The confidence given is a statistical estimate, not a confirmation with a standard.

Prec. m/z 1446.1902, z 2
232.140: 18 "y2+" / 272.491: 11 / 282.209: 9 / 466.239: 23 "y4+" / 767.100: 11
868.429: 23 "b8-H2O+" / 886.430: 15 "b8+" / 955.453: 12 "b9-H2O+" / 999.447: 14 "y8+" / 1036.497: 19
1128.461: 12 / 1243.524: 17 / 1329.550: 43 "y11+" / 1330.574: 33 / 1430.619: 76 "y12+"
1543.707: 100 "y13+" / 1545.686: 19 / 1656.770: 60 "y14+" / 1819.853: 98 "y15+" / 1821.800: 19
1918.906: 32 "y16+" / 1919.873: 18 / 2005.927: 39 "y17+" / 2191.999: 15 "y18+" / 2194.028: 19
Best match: ALEGLDTWSVYILTSNEQFEEAYGR
Chance of being right: 0.90
Modifications: none
Calculated monoisotopic mass: 2890.3661 Da
Precursor error: -0.1 ppm
Bond coverage: 11 of 24
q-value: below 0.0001
From protein: Methylase with RNA interaction domain (BATR1942_08940, A0ABM5LXW3)
Organism: Bacillus atrophaeus
Observed mass: 2890.366 Da
Order not fixed by the main ion series: A1-T7, S15-E17, Q18-E21, A22-Y23, G24-R25

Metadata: The sample was obtained from Bacillus atrophaeus ATCC 9372. The sample: strain: ATCC 9372; material: spores; extract: SDS-PAGE single band, trypsin digest. The proteins underwent trypsin digestion. The experiment used Q Exactive HF as its mass spectrometer.